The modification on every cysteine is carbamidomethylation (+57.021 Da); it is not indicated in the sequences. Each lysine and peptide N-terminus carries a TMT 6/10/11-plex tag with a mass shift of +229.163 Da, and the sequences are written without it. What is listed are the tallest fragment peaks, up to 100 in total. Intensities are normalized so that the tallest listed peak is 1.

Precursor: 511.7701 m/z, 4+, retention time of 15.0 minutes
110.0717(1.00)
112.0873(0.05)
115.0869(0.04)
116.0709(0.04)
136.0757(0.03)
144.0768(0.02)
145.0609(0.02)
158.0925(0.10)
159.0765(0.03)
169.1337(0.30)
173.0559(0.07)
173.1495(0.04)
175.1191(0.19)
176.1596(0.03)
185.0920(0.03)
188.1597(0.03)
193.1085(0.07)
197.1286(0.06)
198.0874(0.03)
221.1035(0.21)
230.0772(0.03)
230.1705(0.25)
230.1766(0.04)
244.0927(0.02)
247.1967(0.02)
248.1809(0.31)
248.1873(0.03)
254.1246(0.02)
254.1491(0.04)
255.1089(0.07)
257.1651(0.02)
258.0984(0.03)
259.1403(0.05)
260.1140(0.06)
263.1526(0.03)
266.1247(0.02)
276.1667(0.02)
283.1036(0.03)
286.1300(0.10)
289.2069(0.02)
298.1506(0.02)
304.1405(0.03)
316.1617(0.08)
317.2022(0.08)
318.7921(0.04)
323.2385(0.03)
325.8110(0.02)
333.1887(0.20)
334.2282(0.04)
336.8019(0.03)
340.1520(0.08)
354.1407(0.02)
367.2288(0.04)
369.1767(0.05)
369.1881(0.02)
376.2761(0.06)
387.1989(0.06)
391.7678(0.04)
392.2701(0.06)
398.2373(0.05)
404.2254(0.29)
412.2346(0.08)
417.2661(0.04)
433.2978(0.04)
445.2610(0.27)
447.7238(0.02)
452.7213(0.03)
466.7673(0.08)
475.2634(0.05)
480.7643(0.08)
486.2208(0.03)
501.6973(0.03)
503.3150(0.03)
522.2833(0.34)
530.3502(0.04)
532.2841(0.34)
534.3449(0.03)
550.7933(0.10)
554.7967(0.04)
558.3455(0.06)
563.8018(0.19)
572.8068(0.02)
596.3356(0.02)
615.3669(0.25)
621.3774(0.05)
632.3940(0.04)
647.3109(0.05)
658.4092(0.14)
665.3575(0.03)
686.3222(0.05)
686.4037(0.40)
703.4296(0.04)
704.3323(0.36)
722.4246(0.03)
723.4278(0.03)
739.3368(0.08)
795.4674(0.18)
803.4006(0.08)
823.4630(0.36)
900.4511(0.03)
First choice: SQLGAHHT[Dehydrated]TPVGDGAAGTR (moderate, 80%) or SQLGAHHTT[Dehydrated]PVGDGAAGTR (very low, 5%)
Organism: Homo sapiens | Neutral mass: 2043.051 Da
Interpreted peaks under the best match: {"110.0717": "immonium H", "686.4037": "b5", "704.3323": "y8", "823.4630": "b6", "532.2841": "y6", "522.2833": "b8++", "169.1337": "int. PV-CO", "404.2254": "y4", "445.2610": "b2", "615.3669": "b4", "230.1705": "cleaved tag", "221.1035": "int. HT[Dehydrated]", "333.1887": "y3", "175.1191": "y1", "563.8018": "b9-H2O++", "795.4674": "a6", "658.4092": "a5", "158.0925": "y1-NH3", "316.1617": "y3-NH3", "412.2346": "b6++", "803.4006": "y9", "317.2022": "b1", "480.7643": "b7++", "193.1085": "int. HT[Dehydrated]-CO", "173.0559": "int. GD", "197.1286": "int. PV", "558.3455": "b3", "387.1989": "y4-NH3", "475.2634": "y5", "686.3222": "y8-H2O", "369.1767": "int. PVGD", "259.1403": "y2-NH3", "112.0873": "immonium R-NH3", "647.3109": "y7", "254.1491": "int. PVG", "417.2661": "a2", "530.3502": "a3", "185.0920": "int. T[Dehydrated]T", "900.4511": "y10", "230.0772": "int. GDG", "159.0765": "int. GT", "244.0927": "int. DGA", "289.2069": "a1", "572.8068": "b9++", "276.1667": "y2", "145.0609": "int. GD-CO", "266.1247": "int. GAH"}

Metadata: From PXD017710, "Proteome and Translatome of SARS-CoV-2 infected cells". Material from Homo sapiens was analysed. The peptides come from proteins digested with trypsin. Recorded with HCD fragmentation (instrument: Q Exactive HF).